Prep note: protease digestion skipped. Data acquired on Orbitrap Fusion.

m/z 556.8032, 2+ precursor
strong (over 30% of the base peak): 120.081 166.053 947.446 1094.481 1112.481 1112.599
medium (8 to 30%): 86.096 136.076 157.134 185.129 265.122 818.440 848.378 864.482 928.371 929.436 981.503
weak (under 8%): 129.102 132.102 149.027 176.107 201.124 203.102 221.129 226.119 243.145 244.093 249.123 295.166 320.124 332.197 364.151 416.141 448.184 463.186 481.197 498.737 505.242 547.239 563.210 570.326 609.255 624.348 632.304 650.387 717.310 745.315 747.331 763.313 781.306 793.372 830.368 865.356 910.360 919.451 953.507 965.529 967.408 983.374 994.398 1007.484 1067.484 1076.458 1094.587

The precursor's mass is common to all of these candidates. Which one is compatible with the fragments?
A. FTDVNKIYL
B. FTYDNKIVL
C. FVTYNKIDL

A, which is FTDVNKIYL.

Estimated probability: 99%
Peak annotations: 1112.599: prec | 120.081: imm. F | 86.096: imm. L/I | 981.503: b8 | 818.440: b7 | 864.482: y7 | 136.076: imm. Y | 295.166: y2 | 221.129: a2 | 249.123: b2 | 953.507: a8 | 132.102: y1 | 650.387: y5 | 364.151: b3 | 965.529: y8
Looks chimeric with: ALFGDQDTVM(+15.99) (2+), giving 166.053: y1 | 185.129: b2 | 265.122: y2 | 332.197: b3 | 481.197: y4 | 609.255: y5 | 632.304: b6 | 747.331: b7 | 781.306: y7 | 848.378: b8 | 928.371: y8 | 947.446: b9